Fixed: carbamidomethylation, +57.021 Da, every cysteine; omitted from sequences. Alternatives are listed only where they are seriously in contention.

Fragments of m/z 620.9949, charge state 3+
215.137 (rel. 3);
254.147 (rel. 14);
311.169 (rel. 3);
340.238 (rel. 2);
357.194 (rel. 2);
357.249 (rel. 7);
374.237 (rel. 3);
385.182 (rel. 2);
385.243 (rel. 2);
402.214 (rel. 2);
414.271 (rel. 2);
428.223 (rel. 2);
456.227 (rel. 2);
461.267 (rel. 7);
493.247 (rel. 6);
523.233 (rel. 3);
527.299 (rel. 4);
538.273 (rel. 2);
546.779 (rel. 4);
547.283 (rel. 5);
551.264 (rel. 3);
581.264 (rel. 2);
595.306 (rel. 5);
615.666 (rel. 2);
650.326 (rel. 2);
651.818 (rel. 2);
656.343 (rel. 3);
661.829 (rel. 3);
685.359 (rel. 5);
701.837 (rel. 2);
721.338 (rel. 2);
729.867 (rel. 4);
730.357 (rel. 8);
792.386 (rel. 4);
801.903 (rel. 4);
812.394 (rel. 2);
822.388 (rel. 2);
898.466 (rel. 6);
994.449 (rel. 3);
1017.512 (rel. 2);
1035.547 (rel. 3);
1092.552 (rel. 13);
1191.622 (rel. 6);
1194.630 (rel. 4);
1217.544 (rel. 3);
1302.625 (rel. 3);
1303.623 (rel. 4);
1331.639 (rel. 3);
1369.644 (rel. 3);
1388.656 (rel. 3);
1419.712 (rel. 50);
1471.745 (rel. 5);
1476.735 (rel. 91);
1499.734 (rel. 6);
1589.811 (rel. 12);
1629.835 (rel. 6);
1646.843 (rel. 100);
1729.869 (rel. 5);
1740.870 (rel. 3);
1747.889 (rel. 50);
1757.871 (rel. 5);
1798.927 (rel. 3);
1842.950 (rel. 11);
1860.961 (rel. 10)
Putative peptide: LTGIGPMVGHNVSHSNIK (prob. 0.99)
Mods: none | Chemical formula: C80H133N25O24S | Intensity explained: 79% | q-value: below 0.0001 | From protein: Large ribosomal subunit protein bL28 (rpmB, B8H0R5) | Organism: Caulobacter vibrioides | Specificity: one end was not made by the enzyme | Order not shown by the fragments: N11-V12, S13-H14, N16-K18
Peak identities:
215.137 (rel. 3) = b2;
254.147 (rel. 14) = b3-H2O;
311.169 (rel. 3) = ?;
340.238 (rel. 2) = ?;
357.194 (rel. 2) = ?;
357.249 (rel. 7) = a4;
374.237 (rel. 3) = y3;
385.182 (rel. 2) = ?;
385.243 (rel. 2) = b4;
402.214 (rel. 2) = ?;
414.271 (rel. 2) = ?;
428.223 (rel. 2) = ?;
456.227 (rel. 2) = ?;
461.267 (rel. 7) = y4;
493.247 (rel. 6) = ?;
523.233 (rel. 3) = ?;
527.299 (rel. 4) = ?;
538.273 (rel. 2) = y10-NH3²⁺;
546.779 (rel. 4) = y10²⁺;
547.283 (rel. 5) = y10²⁺ isotope;
551.264 (rel. 3) = ?;
581.264 (rel. 2) = ?;
595.306 (rel. 5) = ?;
615.666 (rel. 2) = ?;
650.326 (rel. 2) = ?;
651.818 (rel. 2) = ?;
656.343 (rel. 3) = ?;
661.829 (rel. 3) = y12²⁺;
685.359 (rel. 5) = y6;
701.837 (rel. 2) = y13-NH3²⁺;
721.338 (rel. 2) = ?;
729.867 (rel. 4) = y14-H2O²⁺;
730.357 (rel. 8) = y14-NH3²⁺;
792.386 (rel. 4) = b16-H2O²⁺;
801.903 (rel. 4) = ?;
812.394 (rel. 2) = ?;
822.388 (rel. 2) = ?;
898.466 (rel. 6) = y8;
994.449 (rel. 3) = ?;
1017.512 (rel. 2) = y9-H2O;
1035.547 (rel. 3) = y9;
1092.552 (rel. 13) = y10;
1191.622 (rel. 6) = y11;
1194.630 (rel. 4) = ?;
1217.544 (rel. 3) = ?;
1302.625 (rel. 3) = ?;
1303.623 (rel. 4) = ?;
1331.639 (rel. 3) = ?;
1369.644 (rel. 3) = ?;
1388.656 (rel. 3) = ?;
1419.712 (rel. 50) = y13;
1471.745 (rel. 5) = ?;
1476.735 (rel. 91) = y14;
1499.734 (rel. 6) = ?;
1589.811 (rel. 12) = y15;
1629.835 (rel. 6) = y16-NH3;
1646.843 (rel. 100) = y16;
1729.869 (rel. 5) = y17-H2O;
1740.870 (rel. 3) = ?;
1747.889 (rel. 50) = y17;
1757.871 (rel. 5) = ?;
1798.927 (rel. 3) = ?;
1842.950 (rel. 11) = ?;
1860.961 (rel. 10) = precursor

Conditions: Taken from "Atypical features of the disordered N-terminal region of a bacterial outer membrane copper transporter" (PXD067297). The sample comes from Caulobacter vibrioides NA1000. Cleavage enzyme: trypsin. The mass spectrometer used for acquisition was timsTOF Pro.